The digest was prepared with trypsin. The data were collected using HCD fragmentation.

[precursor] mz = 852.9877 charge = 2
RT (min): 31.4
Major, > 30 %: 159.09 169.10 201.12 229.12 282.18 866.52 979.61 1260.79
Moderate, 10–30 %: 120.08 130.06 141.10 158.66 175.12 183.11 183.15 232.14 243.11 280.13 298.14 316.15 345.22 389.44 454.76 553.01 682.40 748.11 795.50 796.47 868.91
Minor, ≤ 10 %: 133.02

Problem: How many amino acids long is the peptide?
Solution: A total of 16 residues.

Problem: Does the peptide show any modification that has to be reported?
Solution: The answer is no.

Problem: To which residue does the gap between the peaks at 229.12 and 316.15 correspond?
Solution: The match is serine (S): gap 87.03, residue mass 87.03.

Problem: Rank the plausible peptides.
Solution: LDSEPALIALHSLLGR (confident)

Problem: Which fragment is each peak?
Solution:
m/z 169.10: internal PA
m/z 866.52: y8
m/z 1260.79: y12
m/z 229.12: b2
m/z 979.61: y9
m/z 201.12: a2
m/z 282.18: internal PAL
m/z 175.12: y1
m/z 298.14: b3-H2O
m/z 682.40: y6
m/z 141.10: internal PA-CO
m/z 795.50: y7
m/z 345.22: y3
m/z 316.15: b3
m/z 232.14: y2

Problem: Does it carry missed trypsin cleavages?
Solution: Missed cleavages: none.

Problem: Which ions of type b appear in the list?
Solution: b2 and b3.